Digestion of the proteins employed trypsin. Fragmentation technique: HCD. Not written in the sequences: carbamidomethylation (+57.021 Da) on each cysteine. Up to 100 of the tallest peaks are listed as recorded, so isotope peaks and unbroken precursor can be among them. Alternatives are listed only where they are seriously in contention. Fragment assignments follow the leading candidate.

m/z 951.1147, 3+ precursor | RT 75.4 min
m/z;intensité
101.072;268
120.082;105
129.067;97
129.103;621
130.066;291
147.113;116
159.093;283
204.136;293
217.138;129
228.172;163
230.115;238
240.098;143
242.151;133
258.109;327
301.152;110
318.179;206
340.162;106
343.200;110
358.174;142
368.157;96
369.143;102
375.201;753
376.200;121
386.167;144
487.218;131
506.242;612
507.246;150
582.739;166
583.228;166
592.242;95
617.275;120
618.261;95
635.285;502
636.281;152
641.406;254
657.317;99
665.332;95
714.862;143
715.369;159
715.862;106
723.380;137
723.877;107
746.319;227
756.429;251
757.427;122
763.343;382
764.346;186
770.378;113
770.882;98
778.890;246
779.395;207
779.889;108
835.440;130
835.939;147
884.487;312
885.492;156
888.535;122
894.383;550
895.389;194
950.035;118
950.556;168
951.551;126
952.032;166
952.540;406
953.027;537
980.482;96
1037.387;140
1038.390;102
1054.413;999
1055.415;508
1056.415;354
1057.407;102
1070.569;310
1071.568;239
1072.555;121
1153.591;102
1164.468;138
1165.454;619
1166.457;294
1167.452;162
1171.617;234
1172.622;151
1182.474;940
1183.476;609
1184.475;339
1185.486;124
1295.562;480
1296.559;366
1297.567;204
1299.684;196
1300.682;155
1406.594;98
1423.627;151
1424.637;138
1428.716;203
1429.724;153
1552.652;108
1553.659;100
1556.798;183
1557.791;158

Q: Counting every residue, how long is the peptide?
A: It contains 24 residues.

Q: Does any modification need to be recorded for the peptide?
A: No, none to report.

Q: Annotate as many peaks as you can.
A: 147.113 y(1)+ +K, 204.136 y(2)+ +G, 318.179 y(3)+ +N, 375.201 y(4)+ +G, 506.242 y(5)+ +M, 635.285 y(6)+ +E, 763.343 y(7)+ +Q, 894.383 y(8)+ +M, 1054.413 y(9)+ +C, 1182.474 y(10)+ +Q, 1295.562 y(11)+ +I, 1423.627 y(12)+ +Q, 1552.652 y(13)+ +E, 228.172 b(2)+ +VK, 641.406 b(6)+, 756.429 b(7)+ +D, 884.487 b(8)+ +Q, 1070.569 b(9)+ +W, 1171.617 b(10)+ +T, 1299.684 b(11)+ +Q, 1428.716 b(12)+ +E, 714.862 b(12)++, 778.890 b(13)++ +Q, 835.440 b(14)++ +I, 129.103 y(1)-H2O+, 301.152 y(3)-NH3+, 358.174 y(4)-NH3+, 617.275 y(6)-H2O+, 618.261 y(6)-NH3+, 746.319 y(7)-NH3+, 1037.387 y(9)-NH3+, 1164.468 y(10)-H2O+, 1165.454 y(10)-NH3+, 582.739 y(10)-H2O++, 583.228 y(10)-NH3++, 1406.594 y(12)-NH3+, 770.378 b(13)-NH3++, 230.115 internal TQ, 240.098 internal QE-H2O, 242.151 internal QI, 258.109 internal QE, 368.157 internal QEQ-H2O, 386.167 internal QEQ, 487.218 internal TQEQ, 101.072 imm(Q), 159.093 imm(W), 376.200 y(4)+ M+1, 507.246 y(5)+ M+1, 715.369 b(12)++ M+1, 757.427 b(7)+ M+1, 764.346 y(7)+ M+1, 770.882 b(13)-NH3++ M+1, 779.395 b(13)++ M+1, 835.939 b(14)++ M+1, 885.492 b(8)+ M+1, 895.389 y(8)+ M+1, 1038.390 y(9)-NH3+ M+1, 1055.415 y(9)+ M+1, 1056.415 y(9)+ M+2, 1071.568 b(9)+ M+1, 1166.457 y(10)-NH3+ M+1, 1167.452 y(10)-NH3+ M+2, 1172.622 b(10)+ M+1, 1183.476 y(10)+ M+1, 1184.475 y(10)+ M+2, 1185.486 y(10)+ M+3, 1296.559 y(11)+ M+1, 1297.567 y(11)+ M+2, 1300.682 b(11)+ M+1, 1424.637 y(12)+ M+1, 1429.724 b(12)+ M+1, 1553.659 y(13)+ M+1

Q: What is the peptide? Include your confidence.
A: VKSVNLDQWTQEQIQCMQEMGNGK 0.99

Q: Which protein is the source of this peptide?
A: Stromal membrane-associated protein 2 (SMAP2, Q8WU79), residues 65 to 88.